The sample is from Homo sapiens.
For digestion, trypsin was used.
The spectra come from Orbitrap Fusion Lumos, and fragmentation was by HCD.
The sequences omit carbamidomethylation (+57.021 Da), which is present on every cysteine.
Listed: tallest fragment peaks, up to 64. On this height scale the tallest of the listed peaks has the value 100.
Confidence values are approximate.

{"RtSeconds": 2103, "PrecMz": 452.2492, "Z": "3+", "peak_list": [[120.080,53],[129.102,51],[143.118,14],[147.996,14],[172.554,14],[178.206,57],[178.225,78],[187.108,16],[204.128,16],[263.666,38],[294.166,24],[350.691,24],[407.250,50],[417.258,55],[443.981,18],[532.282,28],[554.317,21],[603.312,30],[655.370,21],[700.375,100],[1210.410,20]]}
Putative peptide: RHLFTPADK(+114.04)R
Match probability: 0.99
Alternative assignments: n/a
Modifications: a diglycine remnant of ubiquitin on K9; Explained intensity: 57%; Backbone bonds with an ion: 7 of 9; Protein's organism: Homo sapiens; Stretches of unproven order: R1-H2, K9-R10
Fragment annotation: y2 (417.26) | y3 (532.28) | y4 (603.31) | y5 (700.38) | y5^2 (350.69) | b2 (294.17) | b3 (407.25) | b3^2 (204.13) | b4 (554.32) | b5 (655.37) | imm. F (120.08)